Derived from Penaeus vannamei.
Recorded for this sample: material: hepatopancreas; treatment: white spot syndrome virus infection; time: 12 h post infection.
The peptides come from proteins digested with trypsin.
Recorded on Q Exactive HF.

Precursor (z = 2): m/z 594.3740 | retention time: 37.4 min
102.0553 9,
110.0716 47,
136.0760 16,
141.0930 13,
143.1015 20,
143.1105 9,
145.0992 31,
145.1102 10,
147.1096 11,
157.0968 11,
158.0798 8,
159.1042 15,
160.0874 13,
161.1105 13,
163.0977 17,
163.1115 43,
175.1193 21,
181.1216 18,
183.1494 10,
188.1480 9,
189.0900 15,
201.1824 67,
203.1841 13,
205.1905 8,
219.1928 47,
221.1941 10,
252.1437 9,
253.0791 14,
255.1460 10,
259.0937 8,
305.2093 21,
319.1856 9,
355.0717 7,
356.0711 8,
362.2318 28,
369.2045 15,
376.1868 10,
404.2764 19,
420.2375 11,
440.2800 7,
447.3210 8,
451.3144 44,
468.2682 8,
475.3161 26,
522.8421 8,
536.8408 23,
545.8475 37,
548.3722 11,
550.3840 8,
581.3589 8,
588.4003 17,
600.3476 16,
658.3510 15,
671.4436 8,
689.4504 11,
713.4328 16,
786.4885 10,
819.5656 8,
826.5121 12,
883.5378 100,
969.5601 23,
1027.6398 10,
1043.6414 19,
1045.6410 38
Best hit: (itraq8)-GLITLNRP
Est. probability: 98%
Alternative assignments: -
Modified residues: an iTRAQ 8-plex tag on the N-terminus; Theoretical neutral mass: 1186.7341 Da; Mass error: -0.5 ppm; Intensity explained: 17%; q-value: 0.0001; Precursor neutral mass: 1186.733 Da; Order not fixed by the main ion series: L5-R7
Labelled peaks: 255.15 (y2-NH3) | 305.21 (tag ion) | 362.23 (b1) | 447.32 (a2) | 475.32 (b2) | 536.84 (b7 2+) | 588.40 (b3) | 600.35 (y5) | 671.44 (b4-H2O) | 689.45 (b4) | 713.43 (y6) | 826.51 (y7)